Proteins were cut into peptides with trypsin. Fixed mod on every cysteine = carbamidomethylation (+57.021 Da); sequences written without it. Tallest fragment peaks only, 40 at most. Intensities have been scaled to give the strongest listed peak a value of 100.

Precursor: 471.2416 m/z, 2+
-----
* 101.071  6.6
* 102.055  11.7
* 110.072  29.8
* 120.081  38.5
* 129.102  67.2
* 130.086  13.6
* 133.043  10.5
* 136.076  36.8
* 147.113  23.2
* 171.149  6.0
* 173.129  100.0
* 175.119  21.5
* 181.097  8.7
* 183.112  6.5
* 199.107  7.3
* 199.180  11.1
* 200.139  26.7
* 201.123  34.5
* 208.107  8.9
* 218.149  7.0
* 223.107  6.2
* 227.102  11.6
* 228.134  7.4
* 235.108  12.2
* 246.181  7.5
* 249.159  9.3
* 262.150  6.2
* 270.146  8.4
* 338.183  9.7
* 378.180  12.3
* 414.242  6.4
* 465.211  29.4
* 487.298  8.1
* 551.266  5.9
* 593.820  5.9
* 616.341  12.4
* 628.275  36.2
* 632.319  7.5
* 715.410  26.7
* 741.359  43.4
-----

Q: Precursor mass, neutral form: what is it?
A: Applying (m/z − 1.00728) × 2 yields 940.469 Da.

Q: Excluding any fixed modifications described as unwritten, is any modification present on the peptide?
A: No, nothing to report.

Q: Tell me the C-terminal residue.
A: Lysine, written K.

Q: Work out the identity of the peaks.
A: 173.13 is a2, 129.10 is y1-H2O, 741.36 is y6, 136.08 is immonium Y, 628.28 is y5, 201.12 is b2, 465.21 is y4, 200.14 is y2-H2O, 147.11 is y1, 130.09 is y1-NH3, 378.18 is y3, 133.04 is immonium C(cam), 218.15 is y2, 183.11 is b2-H2O

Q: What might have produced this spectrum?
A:
1. SLLYSCAK (high)

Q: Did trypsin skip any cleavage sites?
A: None were missed.

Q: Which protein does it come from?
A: Transmembrane protein 62 (Tmem62, Q8BXJ9), residues 320 to 327.